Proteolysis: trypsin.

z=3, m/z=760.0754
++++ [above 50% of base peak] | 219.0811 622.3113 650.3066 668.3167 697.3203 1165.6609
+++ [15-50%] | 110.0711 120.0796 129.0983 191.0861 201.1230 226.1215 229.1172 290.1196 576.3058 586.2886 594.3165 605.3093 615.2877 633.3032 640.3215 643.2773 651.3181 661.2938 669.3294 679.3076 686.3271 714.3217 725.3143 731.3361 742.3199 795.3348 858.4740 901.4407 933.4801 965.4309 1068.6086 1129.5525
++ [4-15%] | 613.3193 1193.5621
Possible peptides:
#1 M(+15.99)AAFLALQHNPPLPIWSLDK	90%
Formula: C107H164N26O27S | Calculated monoisotopic mass: 2277.1980 Da | Share of listed intensity explained: 25% | Neutral mass: 2277.204 Da
Labelled peaks:
110.0711	H immonium
120.0796	F immonium
191.0861	a(2)
219.0811	b(2)
290.1196	b(3)
858.4740	y(7)
1068.6086	y(9)
1165.6609	y(10)
1193.5621	b(11)-NH3